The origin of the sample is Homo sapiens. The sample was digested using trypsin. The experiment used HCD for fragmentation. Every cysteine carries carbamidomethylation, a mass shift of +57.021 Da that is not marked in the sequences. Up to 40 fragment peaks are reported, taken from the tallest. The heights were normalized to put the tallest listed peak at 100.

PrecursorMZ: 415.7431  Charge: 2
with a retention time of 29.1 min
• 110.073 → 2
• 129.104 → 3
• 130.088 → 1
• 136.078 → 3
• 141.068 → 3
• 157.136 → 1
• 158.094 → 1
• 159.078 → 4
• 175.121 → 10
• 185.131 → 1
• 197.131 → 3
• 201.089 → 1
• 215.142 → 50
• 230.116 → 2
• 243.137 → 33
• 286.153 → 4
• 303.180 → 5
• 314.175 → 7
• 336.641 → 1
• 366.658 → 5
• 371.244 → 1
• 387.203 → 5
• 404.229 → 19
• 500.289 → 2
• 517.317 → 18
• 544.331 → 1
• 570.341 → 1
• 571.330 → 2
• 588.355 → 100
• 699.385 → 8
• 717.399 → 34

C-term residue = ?
R, that is, arginine.

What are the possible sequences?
{"LEALTQR": "99%"}

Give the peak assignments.
- 157.136: internal AL-CO
- 158.094: y1-NH3
- 175.121: y1
- 185.131: internal AL
- 201.089: internal EA
- 215.142: a2
- 230.116: internal TQ
- 243.137: b2
- 286.153: y2-NH3
- 303.180: y2
- 314.175: b3
- 387.203: y3-NH3
- 404.229: y3
- 500.289: y4-NH3
- 517.317: y4
- 570.341: y5-H2O
- 571.330: y5-NH3
- 588.355: y5
- 699.385: y6-H2O
- 717.399: y6